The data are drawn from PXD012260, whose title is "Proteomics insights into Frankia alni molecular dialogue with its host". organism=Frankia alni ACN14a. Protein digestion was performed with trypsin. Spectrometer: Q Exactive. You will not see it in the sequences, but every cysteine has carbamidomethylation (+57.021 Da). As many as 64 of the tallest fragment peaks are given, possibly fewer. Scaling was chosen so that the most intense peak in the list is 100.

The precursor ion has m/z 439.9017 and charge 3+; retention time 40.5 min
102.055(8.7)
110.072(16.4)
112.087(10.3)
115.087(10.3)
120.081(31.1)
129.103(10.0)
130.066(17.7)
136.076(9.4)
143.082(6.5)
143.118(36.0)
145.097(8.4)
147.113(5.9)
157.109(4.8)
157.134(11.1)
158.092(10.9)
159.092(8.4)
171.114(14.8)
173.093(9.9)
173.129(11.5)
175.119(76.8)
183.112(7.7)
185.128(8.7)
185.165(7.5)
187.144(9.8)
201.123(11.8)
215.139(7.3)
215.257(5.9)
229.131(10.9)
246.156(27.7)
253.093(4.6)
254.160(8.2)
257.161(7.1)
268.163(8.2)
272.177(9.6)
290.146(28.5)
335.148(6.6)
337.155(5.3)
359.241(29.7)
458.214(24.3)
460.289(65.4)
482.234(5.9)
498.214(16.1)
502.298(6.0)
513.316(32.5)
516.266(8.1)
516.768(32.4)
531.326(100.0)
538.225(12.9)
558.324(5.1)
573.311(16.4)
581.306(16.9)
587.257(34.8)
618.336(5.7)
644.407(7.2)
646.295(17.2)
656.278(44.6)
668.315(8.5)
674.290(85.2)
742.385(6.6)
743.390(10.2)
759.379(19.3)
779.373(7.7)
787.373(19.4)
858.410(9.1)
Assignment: RWDESIATLAR
ID confidence: firm
Monoisotopic mass: 1316.6837 Da | Bonds covered: 8 of 10 | Species: Frankia alni | Measured neutral mass: 1316.683 Da
What each peak is:
- imm E, 102.055
- imm R-NH3, 112.087
- int. AT-CO, 145.097
- y1-H2O, 157.109
- int. IA-CO, 157.134
- y1-NH3, 158.092
- imm W, 159.092
- int. AT, 173.093
- int. SI-CO, 173.129
- y1, 175.119
- int. SI-H2O, 183.112
- int. IA, 185.128
- int. TL-CO, 187.144
- int. SI, 201.123
- int. TL, 215.139
- y2-NH3, 229.131
- y2, 246.156
- y5-H2O^2+, 257.161
- y3, 359.241
- b3, 458.214
- y4, 460.289
- y5-H2O, 513.316
- y5, 531.326
- b4, 587.257
- y6, 644.407
- a5, 646.295
- b5-H2O, 656.278
- b5, 674.290
- a6, 759.379
- b6, 787.373
- b7, 858.410